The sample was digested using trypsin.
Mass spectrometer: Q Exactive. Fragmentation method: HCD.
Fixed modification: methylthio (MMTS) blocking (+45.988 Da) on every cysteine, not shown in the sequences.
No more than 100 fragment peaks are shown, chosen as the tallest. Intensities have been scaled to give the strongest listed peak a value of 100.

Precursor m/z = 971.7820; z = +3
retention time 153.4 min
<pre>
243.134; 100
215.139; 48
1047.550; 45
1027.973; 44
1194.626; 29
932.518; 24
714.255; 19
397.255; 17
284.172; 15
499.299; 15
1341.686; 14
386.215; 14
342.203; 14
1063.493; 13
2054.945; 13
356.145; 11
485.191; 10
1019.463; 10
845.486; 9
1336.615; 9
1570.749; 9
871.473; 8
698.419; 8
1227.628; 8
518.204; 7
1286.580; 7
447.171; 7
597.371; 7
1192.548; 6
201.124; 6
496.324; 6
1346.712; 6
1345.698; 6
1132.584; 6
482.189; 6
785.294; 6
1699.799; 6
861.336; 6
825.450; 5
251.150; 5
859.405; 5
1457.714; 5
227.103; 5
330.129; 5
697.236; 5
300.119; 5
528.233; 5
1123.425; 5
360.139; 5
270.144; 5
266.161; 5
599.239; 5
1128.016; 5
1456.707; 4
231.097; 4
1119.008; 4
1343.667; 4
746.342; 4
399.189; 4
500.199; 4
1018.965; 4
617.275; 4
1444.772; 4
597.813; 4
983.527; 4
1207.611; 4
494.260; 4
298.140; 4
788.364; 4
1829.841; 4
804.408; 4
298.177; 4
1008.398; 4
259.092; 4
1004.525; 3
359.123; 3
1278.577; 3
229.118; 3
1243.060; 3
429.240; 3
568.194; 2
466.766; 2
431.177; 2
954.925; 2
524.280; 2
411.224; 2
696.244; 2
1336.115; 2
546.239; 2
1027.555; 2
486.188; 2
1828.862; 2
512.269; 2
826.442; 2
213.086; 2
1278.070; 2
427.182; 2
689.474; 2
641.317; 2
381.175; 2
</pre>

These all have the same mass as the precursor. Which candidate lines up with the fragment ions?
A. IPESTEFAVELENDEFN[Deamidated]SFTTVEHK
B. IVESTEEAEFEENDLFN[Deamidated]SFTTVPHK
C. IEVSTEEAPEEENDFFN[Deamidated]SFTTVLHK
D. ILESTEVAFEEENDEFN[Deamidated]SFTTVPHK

C - IEVSTEEAPEEENDFFN[Deamidated]SFTTVLHK. b and y ions matched in the spectrum: 2 for A, 12 for B, 30 for C and 1 for D.

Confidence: 0.99
Fragment annotation:
201.124  internal-TV
213.086  internal-TE-H2O
215.139  a2
227.103  internal-PE
229.118  internal-EV
231.097  internal-TE
243.134  b2
251.150  internal-LH
259.092  internal-EE
266.161  y2-H2O
284.172  y2
298.140  internal-EAP
330.129  internal-EEA
342.203  b3
356.145  internal-PEE
359.123  internal-END
360.139  internal-TEE
397.255  y3
411.224  b4-H2O
427.182  internal-EEAP
429.240  b4
431.177  internal-TEEA
447.171  internal-STEE
466.766  y8++
485.191  internal-PEEE
496.324  y4
512.269  b5-H2O
524.280  y9++
597.371  y5
597.813  y10++
641.317  b6-H2O
698.419  y6
714.255  internal-PEEEND
788.364  b7
845.486  y7
859.405  b8
932.518  y8
1018.965  y17-H2O++
1019.463  y17-NH3++
1027.973  y17++
1047.550  y9
1063.493  y18++
1119.008  y19-H2O++
1128.016  y19++
1192.548  y20++
1194.626  y10
1243.060  y21++
1278.070  y22-NH3++
1278.577  y22-NH3++ isotope
1286.580  y22++
1336.115  y23++
1341.686  y11
1456.707  y12
1457.714  y12 isotope
1570.749  y13
1699.799  y14
1828.862  y15
2054.945  y17